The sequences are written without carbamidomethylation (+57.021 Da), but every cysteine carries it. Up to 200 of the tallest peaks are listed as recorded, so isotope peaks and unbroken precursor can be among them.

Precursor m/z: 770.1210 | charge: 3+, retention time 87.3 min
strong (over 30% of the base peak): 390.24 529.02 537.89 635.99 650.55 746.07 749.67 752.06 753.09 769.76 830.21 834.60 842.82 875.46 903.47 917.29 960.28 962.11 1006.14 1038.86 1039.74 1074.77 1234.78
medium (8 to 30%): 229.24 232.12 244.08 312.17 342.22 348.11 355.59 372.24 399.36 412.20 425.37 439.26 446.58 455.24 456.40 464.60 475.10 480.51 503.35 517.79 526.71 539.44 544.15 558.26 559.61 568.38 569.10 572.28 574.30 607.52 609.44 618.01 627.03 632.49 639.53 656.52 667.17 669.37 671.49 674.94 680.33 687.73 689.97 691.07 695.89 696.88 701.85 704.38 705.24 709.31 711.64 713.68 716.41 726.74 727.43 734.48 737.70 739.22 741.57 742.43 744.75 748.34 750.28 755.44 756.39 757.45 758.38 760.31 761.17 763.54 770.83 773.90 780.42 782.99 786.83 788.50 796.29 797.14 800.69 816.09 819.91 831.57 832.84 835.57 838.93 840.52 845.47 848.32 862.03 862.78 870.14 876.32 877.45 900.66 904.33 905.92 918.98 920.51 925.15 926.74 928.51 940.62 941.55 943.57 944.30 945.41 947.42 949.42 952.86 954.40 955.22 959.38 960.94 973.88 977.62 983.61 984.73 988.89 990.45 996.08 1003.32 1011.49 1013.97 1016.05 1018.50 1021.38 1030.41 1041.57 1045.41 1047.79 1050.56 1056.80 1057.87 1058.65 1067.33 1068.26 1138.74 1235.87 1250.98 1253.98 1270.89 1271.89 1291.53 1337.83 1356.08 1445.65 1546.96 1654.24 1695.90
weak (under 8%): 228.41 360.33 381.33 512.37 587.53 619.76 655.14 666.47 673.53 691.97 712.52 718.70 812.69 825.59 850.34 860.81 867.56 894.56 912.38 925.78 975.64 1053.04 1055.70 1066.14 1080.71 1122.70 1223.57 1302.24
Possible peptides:
- TLALLLHLYPVPDVIFLGTGR [99%]
Modifications: none
Formula: C111H178N26O27
Share of listed intensity explained: 25%
Backbone bonds with an ion: 17 of 20
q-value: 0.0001
Source protein: NADH dehydrogenase [ubiquinone] 1 alpha subcomplex assembly factor 3 (Tb11.01.1500, Q383V4)
Species: Trypanosoma brucei
Neutral mass: 2307.341 Da
Order not shown by the fragments: T1-L2, A3-L4, G20-R21
Annotated peaks:
m/z 232.12: y(2)
m/z 381.33: b(4)-H2O
m/z 390.24: y(4)
m/z 399.36: b(4)
m/z 503.35: y(5)
m/z 512.37: b(5)
m/z 537.89: y(10)++
m/z 587.53: y(11)++
m/z 607.52: b(6)-H2O
m/z 618.01: b(11)++
m/z 635.99: y(12)++
m/z 650.55: y(6)
m/z 666.47: b(12)++
m/z 763.54: y(7)
m/z 830.21: b(15)++
m/z 842.82: y(15)++
m/z 862.78: y(8)
m/z 875.46: b(8)
m/z 876.32: b(8) iso1
m/z 894.56: b(16)-H2O++
m/z 903.47: b(16)++
m/z 960.28: b(17)++
m/z 977.62: y(9)
m/z 988.89: b(18)++
m/z 1047.79: y(19)++
m/z 1074.77: y(10)
m/z 1234.78: b(11)
m/z 1235.87: b(11) iso1
m/z 1270.89: y(12)
m/z 1271.89: y(12) iso1
m/z 1546.96: y(14)

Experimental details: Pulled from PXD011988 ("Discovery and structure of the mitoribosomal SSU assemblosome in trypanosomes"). Source species: Trypanosoma brucei brucei TREU927. Sample conditions: strain: TREU927; material: affinity-purified mitoribosomal small subunit assembly intermediate. Digestion of the proteins employed trypsin. The mass spectrometer used for acquisition was LTQ Orbitrap Elite. The fragment scans are low resolution (about ±0.5 m/z).